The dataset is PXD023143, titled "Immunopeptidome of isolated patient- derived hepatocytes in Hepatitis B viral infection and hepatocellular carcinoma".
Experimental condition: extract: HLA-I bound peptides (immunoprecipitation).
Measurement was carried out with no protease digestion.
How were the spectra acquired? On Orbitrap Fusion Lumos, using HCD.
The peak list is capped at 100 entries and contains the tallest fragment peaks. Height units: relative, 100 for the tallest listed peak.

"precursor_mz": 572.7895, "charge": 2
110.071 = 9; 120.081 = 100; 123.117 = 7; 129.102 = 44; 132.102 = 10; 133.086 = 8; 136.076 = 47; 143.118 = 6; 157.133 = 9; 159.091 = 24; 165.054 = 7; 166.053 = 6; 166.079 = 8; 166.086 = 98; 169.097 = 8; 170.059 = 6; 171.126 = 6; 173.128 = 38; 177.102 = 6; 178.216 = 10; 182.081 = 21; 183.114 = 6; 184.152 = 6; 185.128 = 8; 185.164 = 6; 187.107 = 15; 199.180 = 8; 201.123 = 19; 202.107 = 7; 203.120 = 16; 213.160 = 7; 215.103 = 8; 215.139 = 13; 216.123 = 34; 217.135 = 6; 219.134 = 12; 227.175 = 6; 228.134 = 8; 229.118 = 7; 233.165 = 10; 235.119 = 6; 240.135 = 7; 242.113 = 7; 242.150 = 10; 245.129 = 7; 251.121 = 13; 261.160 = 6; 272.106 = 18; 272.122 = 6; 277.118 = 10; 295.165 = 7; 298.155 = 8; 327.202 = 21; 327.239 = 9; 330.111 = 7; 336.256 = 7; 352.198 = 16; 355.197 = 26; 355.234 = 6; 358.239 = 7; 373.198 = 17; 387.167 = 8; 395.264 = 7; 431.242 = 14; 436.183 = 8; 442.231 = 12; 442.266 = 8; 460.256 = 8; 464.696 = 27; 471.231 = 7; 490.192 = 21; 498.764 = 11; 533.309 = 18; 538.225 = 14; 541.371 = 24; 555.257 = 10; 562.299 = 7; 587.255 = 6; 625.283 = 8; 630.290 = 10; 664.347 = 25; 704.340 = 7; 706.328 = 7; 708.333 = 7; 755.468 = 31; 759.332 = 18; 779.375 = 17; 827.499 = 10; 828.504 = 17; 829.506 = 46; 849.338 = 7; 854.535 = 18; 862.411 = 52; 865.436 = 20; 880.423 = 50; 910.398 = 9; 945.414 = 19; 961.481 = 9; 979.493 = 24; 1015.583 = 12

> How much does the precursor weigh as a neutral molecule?
Subtract 1.00728 from the m/z and multiply the result by 2: 1143.564 Da.

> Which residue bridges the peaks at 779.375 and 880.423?
For a gap of 101.048, the match is threonine (T), with residue mass 101.048.

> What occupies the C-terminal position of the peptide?
F, that is, phenylalanine.

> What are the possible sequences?
KQYIMDTVF
Probability correct: 0.99

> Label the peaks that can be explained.
120.081 Imm-F | 166.086 y1 | 862.411 b7-H2O | 880.423 b7 | 136.076 Imm-Y | 664.347 b5 | 979.493 b8 | 533.309 b4 | 779.375 b6 | 961.481 b8-H2O | 240.135 b2-NH3

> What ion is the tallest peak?
m/z 120.081 is Imm-F: the immonium ion of phenylalanine.

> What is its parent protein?
TLR adapter interacting with SLC15A4 on the lysosome (TASL, Q9HAI6), residues 223 to 231.

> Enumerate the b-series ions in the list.
b4, b5, b6, b7 and b8.

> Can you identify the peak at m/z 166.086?
What appears at m/z 166.086 is y1, namely the last residue (F), charge 1+.